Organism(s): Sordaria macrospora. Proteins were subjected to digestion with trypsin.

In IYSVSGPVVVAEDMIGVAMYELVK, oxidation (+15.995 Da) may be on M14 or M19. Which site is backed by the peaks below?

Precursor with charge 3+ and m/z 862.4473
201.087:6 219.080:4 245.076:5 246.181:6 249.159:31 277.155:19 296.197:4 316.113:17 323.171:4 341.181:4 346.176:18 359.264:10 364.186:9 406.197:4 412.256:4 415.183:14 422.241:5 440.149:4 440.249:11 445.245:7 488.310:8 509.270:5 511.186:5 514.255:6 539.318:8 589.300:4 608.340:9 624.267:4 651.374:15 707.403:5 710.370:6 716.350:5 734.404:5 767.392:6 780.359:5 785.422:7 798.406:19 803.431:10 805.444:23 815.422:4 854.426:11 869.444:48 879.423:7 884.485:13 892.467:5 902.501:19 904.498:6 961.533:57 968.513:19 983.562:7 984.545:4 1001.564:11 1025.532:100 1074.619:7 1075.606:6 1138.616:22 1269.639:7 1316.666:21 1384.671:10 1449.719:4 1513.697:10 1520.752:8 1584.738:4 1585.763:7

y7 at 869.444, y9 at 1025.532 and y10 at 1138.616 will fit M19 but will not fit M14. Modified at M19: IYSVSGPVVVAEDMIGVAM[Oxidation]YELVK.

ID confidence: 0.99
Peak labels:
246.181: y2
359.264: y3
488.310: y4
651.374: y5
798.406: y6
869.444: y7
968.513: y8
1025.532: y9
1138.616: y10
1384.671: y12
277.155: b2
364.186: b3
803.431: b8
902.501: b9
1001.564: b10
1316.666: b13
734.404: y6-64
805.444: y7-64
961.533: y9-64
1074.619: y10-64
1449.719: y13-64
346.176: b3-18
445.245: b4-18
589.300: b6-18
785.422: b8-18
884.485: b9-18
983.562: b10-18
249.159: a2
201.087: int AE
219.080: int AM[Oxidation]
245.076: int ED
296.197: int PVV
316.113: int AED
341.181: int VSGP
406.197: int YEL
415.183: int VAED
440.149: int M[Oxidation]YE
511.186: int AM[Oxidation]YE